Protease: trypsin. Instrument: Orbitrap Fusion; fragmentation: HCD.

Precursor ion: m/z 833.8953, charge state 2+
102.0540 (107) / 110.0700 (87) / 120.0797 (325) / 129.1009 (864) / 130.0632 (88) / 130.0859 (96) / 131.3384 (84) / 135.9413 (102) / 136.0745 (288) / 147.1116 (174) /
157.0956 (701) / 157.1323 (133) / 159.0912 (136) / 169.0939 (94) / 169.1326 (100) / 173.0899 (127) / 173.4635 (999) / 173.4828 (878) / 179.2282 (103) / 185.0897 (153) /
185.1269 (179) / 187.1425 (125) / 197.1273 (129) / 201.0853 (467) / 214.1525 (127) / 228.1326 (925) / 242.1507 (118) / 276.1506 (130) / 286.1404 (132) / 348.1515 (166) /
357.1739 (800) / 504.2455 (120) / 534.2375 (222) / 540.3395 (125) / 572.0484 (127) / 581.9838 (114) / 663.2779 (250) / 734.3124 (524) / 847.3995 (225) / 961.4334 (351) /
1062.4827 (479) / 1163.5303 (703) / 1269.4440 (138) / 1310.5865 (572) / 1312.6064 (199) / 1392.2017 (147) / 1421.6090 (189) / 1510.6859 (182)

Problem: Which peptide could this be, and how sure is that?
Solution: [Carbamyl]-IAEFTTNLAEEEEK
Probability correct: 85%

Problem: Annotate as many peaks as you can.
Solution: 102.0540 is imm E, 120.0797 is imm F, 129.1009 is a(1), 130.0859 is y(1)-NH3, 147.1116 is y(1), 157.0956 is b(1), 157.1323 is LA-CO internal, 173.0899 is AE-CO internal, 185.1269 is LA internal, 201.0853 is AE internal, 228.1326 is b(2), 276.1506 is y(2), 348.1515 is AEF internal, 357.1739 is b(3), 504.2455 is b(4), 534.2375 is y(4), 663.2779 is y(5), 734.3124 is y(6), 847.3995 is y(7), 961.4334 is y(8), 1062.4827 is y(9), 1163.5303 is y(10), 1310.5865 is y(11), 1421.6090 is y(12)-H2O, 1510.6859 is y(13)

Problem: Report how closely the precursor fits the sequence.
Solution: Calculated m/z 833.8940 implies an error of +1.6 ppm.

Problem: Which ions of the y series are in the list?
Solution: y1, y2, y4, y5, y6, y7, y8, y9, y10, y11 and y13.

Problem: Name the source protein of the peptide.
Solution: Myosin-9 (H4Q32_027725, A0ABQ8MVL2), residues 946 to 959; it is shared, with other genes numbering 1.

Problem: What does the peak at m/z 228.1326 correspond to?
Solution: m/z 228.1326 is labelled b(2), which refers to the first 2 residues (IA), charge 1+.